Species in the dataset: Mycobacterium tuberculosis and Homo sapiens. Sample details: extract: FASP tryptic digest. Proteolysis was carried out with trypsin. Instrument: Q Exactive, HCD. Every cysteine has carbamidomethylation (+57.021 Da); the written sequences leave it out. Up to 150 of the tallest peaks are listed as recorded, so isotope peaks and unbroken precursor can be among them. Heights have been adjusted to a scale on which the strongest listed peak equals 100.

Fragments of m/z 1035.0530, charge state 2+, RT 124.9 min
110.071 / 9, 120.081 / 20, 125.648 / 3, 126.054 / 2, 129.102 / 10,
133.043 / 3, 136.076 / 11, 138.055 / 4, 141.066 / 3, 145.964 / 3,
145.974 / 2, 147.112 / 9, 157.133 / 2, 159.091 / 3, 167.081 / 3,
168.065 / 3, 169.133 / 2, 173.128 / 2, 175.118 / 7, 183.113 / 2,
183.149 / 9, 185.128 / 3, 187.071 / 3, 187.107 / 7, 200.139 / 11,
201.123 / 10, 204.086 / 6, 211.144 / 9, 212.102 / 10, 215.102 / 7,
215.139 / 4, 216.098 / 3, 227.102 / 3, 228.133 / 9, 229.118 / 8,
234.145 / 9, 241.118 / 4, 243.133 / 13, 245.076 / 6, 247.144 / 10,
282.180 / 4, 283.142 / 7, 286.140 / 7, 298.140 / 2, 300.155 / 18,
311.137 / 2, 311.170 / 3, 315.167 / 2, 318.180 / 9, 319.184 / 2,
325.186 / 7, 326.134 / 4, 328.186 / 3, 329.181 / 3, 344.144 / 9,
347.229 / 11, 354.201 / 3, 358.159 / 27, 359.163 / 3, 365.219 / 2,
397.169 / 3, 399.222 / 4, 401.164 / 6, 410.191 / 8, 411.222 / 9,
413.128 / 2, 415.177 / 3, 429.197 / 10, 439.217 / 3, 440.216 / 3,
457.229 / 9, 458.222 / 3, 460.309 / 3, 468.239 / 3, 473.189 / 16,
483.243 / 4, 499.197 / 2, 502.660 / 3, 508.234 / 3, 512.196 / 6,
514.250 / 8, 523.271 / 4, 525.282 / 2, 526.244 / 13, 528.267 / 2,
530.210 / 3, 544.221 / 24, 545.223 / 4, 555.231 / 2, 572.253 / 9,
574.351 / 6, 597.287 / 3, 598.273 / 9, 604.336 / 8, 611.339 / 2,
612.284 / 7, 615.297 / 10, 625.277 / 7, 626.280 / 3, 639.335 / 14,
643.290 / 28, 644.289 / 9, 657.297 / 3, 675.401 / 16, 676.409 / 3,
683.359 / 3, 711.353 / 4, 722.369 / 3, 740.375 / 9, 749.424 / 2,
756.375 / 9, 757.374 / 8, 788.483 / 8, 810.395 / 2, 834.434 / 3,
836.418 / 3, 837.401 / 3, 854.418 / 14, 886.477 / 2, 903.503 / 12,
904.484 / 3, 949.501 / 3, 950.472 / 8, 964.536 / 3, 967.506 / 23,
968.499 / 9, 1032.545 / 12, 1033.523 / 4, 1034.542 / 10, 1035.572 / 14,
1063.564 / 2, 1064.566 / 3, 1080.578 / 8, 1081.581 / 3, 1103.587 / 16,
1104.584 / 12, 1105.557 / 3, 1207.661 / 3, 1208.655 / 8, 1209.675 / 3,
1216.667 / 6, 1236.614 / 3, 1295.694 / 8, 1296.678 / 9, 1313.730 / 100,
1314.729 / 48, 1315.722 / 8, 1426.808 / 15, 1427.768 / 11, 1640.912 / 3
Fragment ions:
1313.730 y12
1314.729 y12 13C
643.290 b6
358.159 DLE internal
544.221 b5
300.155 b3
675.401 y6
473.189 DLED internal
1103.587 y10
1426.808 y13
639.335 PLAEDI internal
526.244 PLAED internal
903.503 y8
1032.545 y9
1104.584 y10 13C
347.229 y3
129.102 y1-H2O
615.297 a6
429.197 b4
147.112 y1
344.144 EDV internal
1296.678 y12-NH3
644.289 b6 13C
234.145 y2
457.229 LEDV internal
411.222 PLAE internal
756.375 b7
757.374 b7 13C
788.483 y7
1315.722 y12 13C2
1295.694 y12-H2O
625.277 b6-H2O
1216.667 y11
574.351 y5
282.180 PLA internal
326.134 EDV-H2O internal
545.223 b5 13C
329.181 ITN internal
328.186 DVL internal
1640.912 y15
311.170 ITN-H2O internal
626.280 b6-H2O 13C
676.409 y6 13C
460.309 y4
359.163 DLE internal 13C
187.071 b2
886.477 y8-NH3
Peptide call: ADLEDVLPLAEDITNILSK (confident, 99%)
Modifications: none | Chemical formula: C91H153N21O33 | Error: -1.2 ppm | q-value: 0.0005 | Source protein: Vitamin D-binding protein (GC, P02774) | Organism: Homo sapiens | Cleavage: one end was not made by the enzyme | Order not fixed by the main ion series: A1-D2